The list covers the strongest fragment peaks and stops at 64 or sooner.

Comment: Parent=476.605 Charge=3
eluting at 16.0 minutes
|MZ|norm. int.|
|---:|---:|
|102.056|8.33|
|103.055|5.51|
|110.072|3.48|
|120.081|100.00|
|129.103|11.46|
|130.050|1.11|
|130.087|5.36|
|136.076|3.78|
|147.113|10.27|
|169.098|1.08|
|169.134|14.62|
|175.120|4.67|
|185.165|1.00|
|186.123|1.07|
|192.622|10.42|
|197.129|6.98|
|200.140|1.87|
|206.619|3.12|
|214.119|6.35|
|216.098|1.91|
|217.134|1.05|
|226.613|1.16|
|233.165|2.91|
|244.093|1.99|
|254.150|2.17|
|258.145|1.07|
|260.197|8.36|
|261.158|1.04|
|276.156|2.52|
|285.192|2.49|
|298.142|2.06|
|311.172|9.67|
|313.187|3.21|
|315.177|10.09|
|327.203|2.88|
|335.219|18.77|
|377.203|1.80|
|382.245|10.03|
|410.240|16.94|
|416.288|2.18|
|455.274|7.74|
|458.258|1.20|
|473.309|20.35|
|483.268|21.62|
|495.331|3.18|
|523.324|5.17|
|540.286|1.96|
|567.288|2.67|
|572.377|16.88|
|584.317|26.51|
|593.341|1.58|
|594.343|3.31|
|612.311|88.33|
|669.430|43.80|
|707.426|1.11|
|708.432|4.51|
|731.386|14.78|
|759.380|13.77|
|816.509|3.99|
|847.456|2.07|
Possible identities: {"RGTPAEFPVGGVIK": "99%"}
Modifications: none
Formula: C65H106N18O18
Explained intensity: 85%
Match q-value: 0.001
Measured neutral mass: 1426.793 Da
Fragment matches: imm. E = 102.056, imm. F = 120.081, y1-H2O = 129.103, y1-NH3 = 130.087, y1 = 147.113, internal PA = 169.098, internal PV-CO = 169.134, internal PV = 197.129, b4 2+ = 206.619, internal VGG = 214.119, internal PVG = 254.150, y2 = 260.197, internal PAE = 298.142, internal PVGG = 311.172, internal VGGV = 313.187, b3 = 315.177, internal GGVI = 327.203, y7 2+ = 335.219, internal PVGGV = 410.240, y4 = 416.288, a5 = 455.274, y5 = 473.309, b5 = 483.268, internal PVGGVI = 523.324, y6 = 572.377, a6 = 584.317, b6 = 612.311, y7 = 669.430, a7 = 731.386, b7 = 759.380

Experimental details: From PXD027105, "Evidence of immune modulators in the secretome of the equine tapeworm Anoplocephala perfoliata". Culture supernatant (DMEM, 39 °C, 5 h) centrifuged, filtered, concentrated, SEC-purified into EVs and EV-depleted ESP; EV surface shaved with trypsin (gel-free); EVs/ESP run on 1D SDS-PAGE, gel slices in-gel digested; nanoLC-MS/MS on Q Exactive HF. Recorded for this sample: organism: Anoplocephala perfoliata; material: excretory-secretory products (culture supernatant of adult worms); medium: supplemented DMEM; time: 5 h in vitro maintenance. The proteins had been digested by trypsin. The data come from Q Exactive HF.